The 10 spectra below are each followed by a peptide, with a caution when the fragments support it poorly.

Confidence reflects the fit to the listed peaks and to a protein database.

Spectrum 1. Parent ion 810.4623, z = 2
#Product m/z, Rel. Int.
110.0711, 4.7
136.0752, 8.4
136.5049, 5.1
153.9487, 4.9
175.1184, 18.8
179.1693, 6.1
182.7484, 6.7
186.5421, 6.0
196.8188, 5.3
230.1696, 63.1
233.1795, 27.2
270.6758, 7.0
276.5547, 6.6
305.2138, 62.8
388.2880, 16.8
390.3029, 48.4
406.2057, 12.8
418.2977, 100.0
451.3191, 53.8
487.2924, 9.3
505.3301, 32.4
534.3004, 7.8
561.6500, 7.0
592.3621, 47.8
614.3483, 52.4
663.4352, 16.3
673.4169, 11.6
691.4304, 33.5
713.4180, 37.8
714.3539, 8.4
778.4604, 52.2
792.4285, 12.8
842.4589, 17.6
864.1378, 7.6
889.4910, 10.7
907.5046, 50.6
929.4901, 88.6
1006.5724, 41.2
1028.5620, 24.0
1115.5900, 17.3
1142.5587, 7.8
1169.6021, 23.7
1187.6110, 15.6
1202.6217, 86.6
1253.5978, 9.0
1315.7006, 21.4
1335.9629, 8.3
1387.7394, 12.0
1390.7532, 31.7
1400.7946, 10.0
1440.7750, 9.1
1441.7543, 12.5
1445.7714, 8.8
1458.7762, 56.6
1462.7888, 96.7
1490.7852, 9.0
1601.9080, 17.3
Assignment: [TMTpro]-ISSVSEVM[Dioxidation]K[TMTpro]
Chance of being right: 90%
Not ruled out: none in contention
Share of listed intensity explained: 61%; Backbone bonds with an ion: 8 of 8; Protein's organism: Mus musculus; Order not shown by the fragments: none
Peaks accounted for: 305.21 (whole tag), 390.30 (a1), 418.30 (b1), 451.32 (y1), 505.33 (b2), 592.36 (b3), 614.35 (y2), 663.44 (a4), 673.42 (b4-H2O), 691.43 (b4), 713.42 (y3), 778.46 (b5), 842.46 (y4), 889.49 (b6-H2O), 907.50 (b6), 929.49 (y5), 1006.57 (b7), 1028.56 (y6), 1115.59 (y7), 1169.60 (b8), 1202.62 (y8)

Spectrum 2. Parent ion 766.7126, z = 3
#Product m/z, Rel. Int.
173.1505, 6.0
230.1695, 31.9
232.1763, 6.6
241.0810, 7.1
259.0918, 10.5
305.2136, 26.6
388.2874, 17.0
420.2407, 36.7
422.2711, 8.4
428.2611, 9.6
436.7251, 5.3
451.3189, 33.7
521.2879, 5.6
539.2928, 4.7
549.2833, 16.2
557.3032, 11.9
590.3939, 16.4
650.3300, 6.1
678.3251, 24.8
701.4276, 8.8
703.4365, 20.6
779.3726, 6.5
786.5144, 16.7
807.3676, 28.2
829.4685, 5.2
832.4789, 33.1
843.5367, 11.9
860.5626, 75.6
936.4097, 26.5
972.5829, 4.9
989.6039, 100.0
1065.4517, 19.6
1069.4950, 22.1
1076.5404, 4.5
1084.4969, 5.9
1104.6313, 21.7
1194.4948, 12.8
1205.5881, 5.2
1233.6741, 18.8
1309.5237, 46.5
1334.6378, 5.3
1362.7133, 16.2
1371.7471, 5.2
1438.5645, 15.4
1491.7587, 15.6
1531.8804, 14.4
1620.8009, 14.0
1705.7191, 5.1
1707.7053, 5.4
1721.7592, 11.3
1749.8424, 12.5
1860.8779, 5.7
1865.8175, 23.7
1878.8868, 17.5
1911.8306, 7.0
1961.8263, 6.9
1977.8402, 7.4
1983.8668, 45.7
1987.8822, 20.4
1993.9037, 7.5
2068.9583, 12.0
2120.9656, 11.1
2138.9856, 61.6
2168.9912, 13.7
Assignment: [TMTpro]-DEEEEDLLEFMYK[TMTpro]
Chance of being right: 90%
Not ruled out: none in contention
Share of listed intensity explained: 24%; Backbone bonds with an ion: 6 of 12; Protein's organism: Mus musculus; Order not shown by the fragments: D6-Y12
Peaks accounted for: 305.21 (whole tag), 420.24 (b1), 451.32 (y1), 521.29 (a2), 549.28 (b2), 650.33 (a3), 678.33 (b3), 779.37 (a4), 807.37 (b4), 936.41 (b5), 1491.76 (y9), 1620.80 (y10), 1749.84 (y11), 1860.88 (y12-H2O), 1878.89 (y12)

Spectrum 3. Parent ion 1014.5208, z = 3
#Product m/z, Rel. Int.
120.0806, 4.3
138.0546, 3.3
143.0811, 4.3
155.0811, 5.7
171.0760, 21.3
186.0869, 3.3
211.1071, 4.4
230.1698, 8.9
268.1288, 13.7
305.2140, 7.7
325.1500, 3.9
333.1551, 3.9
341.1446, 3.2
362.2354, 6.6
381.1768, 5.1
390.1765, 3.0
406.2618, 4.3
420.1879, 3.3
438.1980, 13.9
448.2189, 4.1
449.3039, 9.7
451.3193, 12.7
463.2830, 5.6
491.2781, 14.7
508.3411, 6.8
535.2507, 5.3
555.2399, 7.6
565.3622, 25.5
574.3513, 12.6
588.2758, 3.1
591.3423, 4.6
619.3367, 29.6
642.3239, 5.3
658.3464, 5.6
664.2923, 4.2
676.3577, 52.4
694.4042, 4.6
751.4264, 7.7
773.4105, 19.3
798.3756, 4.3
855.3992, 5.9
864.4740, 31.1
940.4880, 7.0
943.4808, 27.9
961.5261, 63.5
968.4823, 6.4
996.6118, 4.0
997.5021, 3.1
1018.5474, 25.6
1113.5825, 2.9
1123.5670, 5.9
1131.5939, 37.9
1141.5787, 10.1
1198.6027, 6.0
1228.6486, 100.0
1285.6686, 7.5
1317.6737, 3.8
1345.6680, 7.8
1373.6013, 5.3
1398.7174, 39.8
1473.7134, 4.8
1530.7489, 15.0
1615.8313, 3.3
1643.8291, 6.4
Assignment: [TMTpro]-GEQGPP[Oxidation]GPTGFQGLP[Oxidation]GPP[Oxidation]GPP[Oxidation]GEGGK[TMTpro]
Chance of being right: 75%
Not ruled out: something unlisted [25%]
Peaks accounted for: 120.08 (imm(F)), 143.08 (internal-P[Oxidation]G-CO), 155.08 (internal-GP), 171.08 (internal-P[Oxidation]G), 186.09 (internal-QG), 211.11 (internal-PP[Oxidation]), 268.13 (internal-GPP[Oxidation]), 305.21 (whole tag), 325.15 (internal-GPP[Oxidation]G), 333.16 (internal-GFQ), 362.24 (b1), 381.18 (internal-P[Oxidation]GPP[Oxidation]), 390.18 (internal-GFQG), 438.20 (internal-P[Oxidation]GPP[Oxidation]G), 451.32 (y1), 463.28 (a2), 491.28 (b2), 508.34 (y2), 535.25 (internal-P[Oxidation]GPP[Oxidation]GP), 565.36 (y3), 588.28 (internal-PTGFQG), 591.34 (a3), 619.34 (b3), 658.35 (b4-H2O), 676.36 (b4), 694.40 (y4), 751.43 (y5), 773.41 (b5), 864.47 (y6), 943.48 (b7), 961.53 (y7), 1018.55 (y8), 1113.58 (y9-H2O), 1123.57 (b9-H2O), 1131.59 (y9), 1141.58 (b9), 1198.60 (b10), 1228.65 (y10), 1285.67 (y11), 1317.67 (a11), 1345.67 (b11), 1398.72 (y12), 1530.75 (b13), 1615.83 (a14), 1643.83 (b14)

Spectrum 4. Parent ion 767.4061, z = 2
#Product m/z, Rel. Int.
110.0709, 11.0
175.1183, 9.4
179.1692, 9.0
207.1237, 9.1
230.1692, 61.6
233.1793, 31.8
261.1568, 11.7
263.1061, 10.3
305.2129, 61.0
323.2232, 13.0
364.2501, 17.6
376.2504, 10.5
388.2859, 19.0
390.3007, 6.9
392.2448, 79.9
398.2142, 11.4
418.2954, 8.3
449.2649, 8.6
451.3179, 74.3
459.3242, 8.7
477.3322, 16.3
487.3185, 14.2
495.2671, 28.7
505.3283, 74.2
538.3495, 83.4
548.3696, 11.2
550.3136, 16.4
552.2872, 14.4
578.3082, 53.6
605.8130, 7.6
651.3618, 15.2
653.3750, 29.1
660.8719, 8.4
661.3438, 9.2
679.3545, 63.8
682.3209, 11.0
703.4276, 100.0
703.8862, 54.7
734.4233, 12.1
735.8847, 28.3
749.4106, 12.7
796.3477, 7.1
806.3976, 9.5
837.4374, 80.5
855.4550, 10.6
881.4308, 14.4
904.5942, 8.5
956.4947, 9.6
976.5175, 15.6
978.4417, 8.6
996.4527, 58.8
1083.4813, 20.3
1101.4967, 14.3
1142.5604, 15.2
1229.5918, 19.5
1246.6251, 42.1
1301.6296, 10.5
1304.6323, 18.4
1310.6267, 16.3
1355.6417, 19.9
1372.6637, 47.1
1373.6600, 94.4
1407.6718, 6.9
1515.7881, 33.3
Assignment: [TMTpro]-SGETW[Oxidation]DSK[TMTpro]
Chance of being right: 90%
Not ruled out: none in contention
Share of listed intensity explained: 42%; Backbone bonds with an ion: 7 of 7; Protein's organism: Mus musculus; Order not shown by the fragments: none
Peaks accounted for: 305.21 (whole tag), 364.25 (a1), 392.24 (b1), 449.26 (b2), 451.32 (y1), 538.35 (y2), 550.31 (a3), 578.31 (b3), 651.36 (a4), 653.38 (y3), 661.34 (b4-H2O), 679.35 (b4), 837.44 (y4-H2O), 855.46 (y4), 881.43 (b5), 956.49 (y5), 978.44 (b6-H2O), 996.45 (b6), 1083.48 (b7), 1142.56 (y7)

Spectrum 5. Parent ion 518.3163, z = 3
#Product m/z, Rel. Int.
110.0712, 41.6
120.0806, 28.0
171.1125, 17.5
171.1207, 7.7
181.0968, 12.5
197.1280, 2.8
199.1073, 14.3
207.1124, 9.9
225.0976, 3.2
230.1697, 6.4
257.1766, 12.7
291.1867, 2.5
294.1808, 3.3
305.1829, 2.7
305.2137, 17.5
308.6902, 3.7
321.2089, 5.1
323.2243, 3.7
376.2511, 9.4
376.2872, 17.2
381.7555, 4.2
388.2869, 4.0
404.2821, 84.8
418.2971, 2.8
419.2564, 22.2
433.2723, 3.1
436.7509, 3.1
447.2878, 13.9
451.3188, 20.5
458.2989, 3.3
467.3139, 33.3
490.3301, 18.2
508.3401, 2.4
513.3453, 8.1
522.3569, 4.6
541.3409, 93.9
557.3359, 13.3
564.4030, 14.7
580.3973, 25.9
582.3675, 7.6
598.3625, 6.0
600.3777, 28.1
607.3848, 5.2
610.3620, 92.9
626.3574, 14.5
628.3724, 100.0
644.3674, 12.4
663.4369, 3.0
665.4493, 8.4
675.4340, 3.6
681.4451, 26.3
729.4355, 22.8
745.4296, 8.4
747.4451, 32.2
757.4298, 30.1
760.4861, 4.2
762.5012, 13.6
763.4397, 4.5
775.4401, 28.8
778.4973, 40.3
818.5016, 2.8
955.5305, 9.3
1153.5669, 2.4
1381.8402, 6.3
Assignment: none found

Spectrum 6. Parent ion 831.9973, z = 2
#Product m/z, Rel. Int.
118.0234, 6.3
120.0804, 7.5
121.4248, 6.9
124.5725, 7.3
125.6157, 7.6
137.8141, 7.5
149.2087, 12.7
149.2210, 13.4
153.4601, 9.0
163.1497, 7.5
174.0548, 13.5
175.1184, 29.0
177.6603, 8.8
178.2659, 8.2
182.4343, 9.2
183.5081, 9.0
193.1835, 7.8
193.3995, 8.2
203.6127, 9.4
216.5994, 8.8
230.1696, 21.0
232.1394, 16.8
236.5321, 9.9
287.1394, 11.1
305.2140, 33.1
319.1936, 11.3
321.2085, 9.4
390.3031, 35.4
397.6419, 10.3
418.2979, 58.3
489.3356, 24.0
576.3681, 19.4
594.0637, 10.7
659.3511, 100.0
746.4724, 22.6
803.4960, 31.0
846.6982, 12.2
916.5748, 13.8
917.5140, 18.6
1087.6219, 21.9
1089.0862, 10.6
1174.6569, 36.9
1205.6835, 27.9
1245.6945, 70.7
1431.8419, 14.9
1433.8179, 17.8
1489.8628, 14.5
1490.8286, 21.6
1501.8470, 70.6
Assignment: [TMTpro]-IASGLGLAW[Dioxidation]IIGR
Chance of being right: 90%
Not ruled out: none in contention
Share of listed intensity explained: 59%; Backbone bonds with an ion: 9 of 12; Protein's organism: Mus musculus; Order not shown by the fragments: G4-L5, A8-W9
Peaks accounted for: 175.12 (y1), 232.14 (y2), 305.21 (whole tag), 390.30 (a1), 418.30 (b1), 489.34 (b2), 576.37 (b3), 659.35 (y5-NH3), 746.47 (b5), 803.50 (b6), 916.57 (b7), 917.51 (y8), 1087.62 (y10), 1174.66 (y11), 1205.68 (b9), 1245.69 (y12), 1431.84 (b11)

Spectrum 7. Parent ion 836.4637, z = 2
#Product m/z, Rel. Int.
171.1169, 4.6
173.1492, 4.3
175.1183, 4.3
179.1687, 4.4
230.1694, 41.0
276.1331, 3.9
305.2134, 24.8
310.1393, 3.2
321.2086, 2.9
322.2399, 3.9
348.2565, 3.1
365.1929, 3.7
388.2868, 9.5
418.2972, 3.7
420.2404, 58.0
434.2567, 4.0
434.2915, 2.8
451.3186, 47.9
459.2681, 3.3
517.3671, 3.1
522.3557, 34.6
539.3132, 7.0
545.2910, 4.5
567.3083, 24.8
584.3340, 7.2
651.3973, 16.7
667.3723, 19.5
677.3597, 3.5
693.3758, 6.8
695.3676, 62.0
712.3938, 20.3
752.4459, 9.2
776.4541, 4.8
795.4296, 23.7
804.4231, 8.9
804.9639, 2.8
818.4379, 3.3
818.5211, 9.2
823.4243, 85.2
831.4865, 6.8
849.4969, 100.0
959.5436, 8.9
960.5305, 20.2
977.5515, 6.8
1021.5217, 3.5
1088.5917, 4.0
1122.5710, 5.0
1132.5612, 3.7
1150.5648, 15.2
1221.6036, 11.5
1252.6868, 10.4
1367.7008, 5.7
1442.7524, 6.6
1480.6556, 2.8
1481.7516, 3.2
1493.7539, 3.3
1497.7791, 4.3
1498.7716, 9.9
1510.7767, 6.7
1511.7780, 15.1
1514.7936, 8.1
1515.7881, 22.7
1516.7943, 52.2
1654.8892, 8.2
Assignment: [TMTpro]-DFQQPTEAK[TMTpro]
Chance of being right: 99%
Not ruled out: none in contention
Share of listed intensity explained: 66%; Backbone bonds with an ion: 8 of 8; Protein's organism: Mus musculus; Order not shown by the fragments: none
Peaks accounted for: 276.13 (internal-FQ), 305.21 (whole tag), 420.24 (b1), 434.29 (y1-NH3), 451.32 (y1), 522.36 (y2), 539.31 (a2), 567.31 (b2), 651.40 (y3), 667.37 (a3), 677.36 (b3-H2O), 695.37 (b3), 752.45 (y4), 795.43 (a4), 823.42 (b4), 831.49 (y5-H2O), 849.50 (y5), 959.54 (y6-H2O), 960.53 (y6-NH3), 977.55 (y6), 1021.52 (b6), 1088.59 (y7-NH3), 1122.57 (a7), 1132.56 (b7-H2O), 1150.56 (b7), 1221.60 (b8), 1252.69 (y8)

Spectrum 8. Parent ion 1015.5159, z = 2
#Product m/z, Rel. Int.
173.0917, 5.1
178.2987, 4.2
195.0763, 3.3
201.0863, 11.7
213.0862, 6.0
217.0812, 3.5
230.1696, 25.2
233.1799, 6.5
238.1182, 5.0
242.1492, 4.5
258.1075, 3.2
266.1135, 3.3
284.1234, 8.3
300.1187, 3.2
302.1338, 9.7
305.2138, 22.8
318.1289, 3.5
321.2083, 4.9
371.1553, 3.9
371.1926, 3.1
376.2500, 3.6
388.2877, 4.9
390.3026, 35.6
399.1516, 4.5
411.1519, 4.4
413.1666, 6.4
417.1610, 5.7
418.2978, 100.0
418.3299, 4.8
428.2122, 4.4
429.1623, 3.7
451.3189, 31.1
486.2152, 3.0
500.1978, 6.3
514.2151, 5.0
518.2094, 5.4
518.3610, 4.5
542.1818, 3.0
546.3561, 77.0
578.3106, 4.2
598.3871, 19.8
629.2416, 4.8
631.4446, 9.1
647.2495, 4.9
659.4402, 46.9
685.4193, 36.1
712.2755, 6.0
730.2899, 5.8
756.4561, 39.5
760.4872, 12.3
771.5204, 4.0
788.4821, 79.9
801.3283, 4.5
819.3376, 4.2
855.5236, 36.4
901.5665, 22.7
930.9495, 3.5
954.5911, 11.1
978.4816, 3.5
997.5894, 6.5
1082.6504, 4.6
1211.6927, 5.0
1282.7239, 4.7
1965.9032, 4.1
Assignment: ETAETDTAEQVVASFK[TMTpro]
Chance of being right: 99%
Not ruled out: none in contention
Share of listed intensity explained: 34%; Backbone bonds with an ion: 11 of 15; Protein's organism: Mus musculus; Order not shown by the fragments: E1-A3, E4-D6
Peaks accounted for: 213.09 (b2-H2O), 284.12 (b3-H2O), 300.12 (internal-TDT-H2O), 302.13 (b3), 305.21 (whole tag), 318.13 (internal-TDT), 413.17 (b4-H2O), 417.16 (internal-AETD), 428.21 (internal-AEQV), 451.32 (y1), 514.22 (b5-H2O), 598.39 (y2), 629.24 (b6-H2O), 647.25 (b6), 685.42 (y3), 730.29 (b7-H2O), 756.46 (y4), 801.33 (b8-H2O), 819.34 (b8), 855.52 (y5), 954.59 (y6), 1082.65 (y7), 1211.69 (y8), 1282.72 (y9)

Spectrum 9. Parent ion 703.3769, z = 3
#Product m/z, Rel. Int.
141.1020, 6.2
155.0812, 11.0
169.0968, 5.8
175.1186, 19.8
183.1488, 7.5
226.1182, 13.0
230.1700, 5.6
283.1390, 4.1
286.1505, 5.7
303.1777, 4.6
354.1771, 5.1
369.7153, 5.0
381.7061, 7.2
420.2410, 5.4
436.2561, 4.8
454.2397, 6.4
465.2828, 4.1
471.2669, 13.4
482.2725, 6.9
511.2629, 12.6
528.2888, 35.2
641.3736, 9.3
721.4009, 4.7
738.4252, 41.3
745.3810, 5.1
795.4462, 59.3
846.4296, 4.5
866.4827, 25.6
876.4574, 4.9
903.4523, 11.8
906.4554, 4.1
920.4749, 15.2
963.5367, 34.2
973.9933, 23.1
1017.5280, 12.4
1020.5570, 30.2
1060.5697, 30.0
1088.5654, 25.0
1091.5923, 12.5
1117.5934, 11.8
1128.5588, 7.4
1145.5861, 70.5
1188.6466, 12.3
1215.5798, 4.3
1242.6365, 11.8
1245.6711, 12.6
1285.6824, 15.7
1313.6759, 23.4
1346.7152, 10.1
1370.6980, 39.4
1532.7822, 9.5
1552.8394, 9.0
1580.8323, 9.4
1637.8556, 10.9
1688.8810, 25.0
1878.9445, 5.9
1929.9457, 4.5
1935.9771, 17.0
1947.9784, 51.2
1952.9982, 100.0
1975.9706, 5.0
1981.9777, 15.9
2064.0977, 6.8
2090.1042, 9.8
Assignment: [TMTpro]-DRGETGPAGPAGPIGPAGAR
Chance of being right: 99%
Not ruled out: none in contention
Share of listed intensity explained: 74%; Backbone bonds with an ion: 16 of 19; Protein's organism: Mus musculus; Order not shown by the fragments: G3-E4, P16-A17, G18-A19
Peaks accounted for: 141.10 (internal-PA-CO), 155.08 (internal-GP), 169.10 (internal-PA), 175.12 (y1), 226.12 (internal-GPA), 283.14 (internal-GPAG), 286.15 (y3-NH3), 303.18 (y3), 369.72 (y8++), 381.71 (b4++), 420.24 (b1), 436.26 (internal-PAGPI), 454.24 (y5-NH3), 471.27 (y5), 482.27 (y11++), 511.26 (y6-NH3), 528.29 (y6), 641.37 (y7), 721.40 (y8-NH3), 738.43 (y8), 745.38 (b4-NH3), 795.45 (y9), 846.43 (b5-NH3), 866.48 (y10), 903.45 (b6-NH3), 920.47 (b6), 963.54 (y11), 1017.53 (b7), 1020.56 (y12), 1060.57 (a8), 1088.57 (b8), 1091.59 (y13), 1117.59 (a9), 1128.56 (b9-NH3), 1145.59 (b9), 1188.65 (y14), 1242.64 (b10), 1245.67 (y15), 1285.68 (a11), 1313.68 (b11), 1346.72 (y16), 1370.70 (b12), 1532.78 (y18), 1552.84 (a14), 1580.83 (b14), 1637.86 (b15), 1688.88 (y19)

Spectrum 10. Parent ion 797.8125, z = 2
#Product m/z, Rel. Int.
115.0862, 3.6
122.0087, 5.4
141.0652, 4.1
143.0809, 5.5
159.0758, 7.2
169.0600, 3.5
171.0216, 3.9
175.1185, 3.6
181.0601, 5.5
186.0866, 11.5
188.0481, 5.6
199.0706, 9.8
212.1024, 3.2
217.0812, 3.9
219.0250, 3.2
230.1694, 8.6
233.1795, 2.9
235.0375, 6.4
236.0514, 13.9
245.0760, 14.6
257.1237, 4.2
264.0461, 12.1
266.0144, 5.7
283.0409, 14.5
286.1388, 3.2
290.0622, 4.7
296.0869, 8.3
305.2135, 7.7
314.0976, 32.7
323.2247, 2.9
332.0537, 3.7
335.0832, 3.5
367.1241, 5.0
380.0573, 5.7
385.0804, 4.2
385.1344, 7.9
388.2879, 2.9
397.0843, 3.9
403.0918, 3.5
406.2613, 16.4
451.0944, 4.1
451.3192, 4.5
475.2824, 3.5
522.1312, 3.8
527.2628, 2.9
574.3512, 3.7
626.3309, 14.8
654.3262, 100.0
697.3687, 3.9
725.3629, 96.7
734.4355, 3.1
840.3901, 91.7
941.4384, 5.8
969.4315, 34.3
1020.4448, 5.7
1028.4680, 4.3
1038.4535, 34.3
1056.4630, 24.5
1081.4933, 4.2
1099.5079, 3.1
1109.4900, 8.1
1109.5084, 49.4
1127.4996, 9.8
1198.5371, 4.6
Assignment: [+304.2071]-TC[+45.9877]VADESAANC[+45.9877]D
Chance of being right: 90%
Not ruled out: none in contention
Protein's organism: Mus musculus
Peaks accounted for: 115.09 (internal-AA-CO), 141.07 (internal-SA-H2O), 143.08 (internal-AA), 159.08 (internal-SA), 186.09 (internal-AN), 199.07 (internal-ES-H2O), 217.08 (internal-ES), 236.05 (internal-NC[+45.9877]-CO), 245.08 (internal-DE), 257.12 (internal-AAN), 264.05 (internal-NC[+45.9877]), 283.04 (y2), 286.14 (internal-VAD), 305.21 (whole tag), 335.08 (internal-ANC[+45.9877]), 380.06 (y3-NH3), 397.08 (y3), 406.26 (b1), 451.09 (y4-NH3), 522.13 (y5-NH3), 527.26 (a2), 626.33 (a3), 654.33 (b3), 697.37 (a4), 725.36 (b4), 840.39 (b5), 941.44 (a6), 969.43 (b6), 1028.47 (a7), 1038.45 (b7-H2O), 1056.46 (b7), 1099.51 (a8), 1109.49 (b8-H2O), 1127.50 (b8), 1198.54 (b9)

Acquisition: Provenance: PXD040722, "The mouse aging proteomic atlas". The sample was obtained from Mus musculus. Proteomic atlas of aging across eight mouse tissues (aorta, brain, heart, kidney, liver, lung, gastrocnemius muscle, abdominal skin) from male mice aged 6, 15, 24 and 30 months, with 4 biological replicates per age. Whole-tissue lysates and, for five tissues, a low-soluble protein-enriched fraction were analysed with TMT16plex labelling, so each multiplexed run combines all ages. The protease here was trypsin. Data were collected on Orbitrap Fusion Lumos.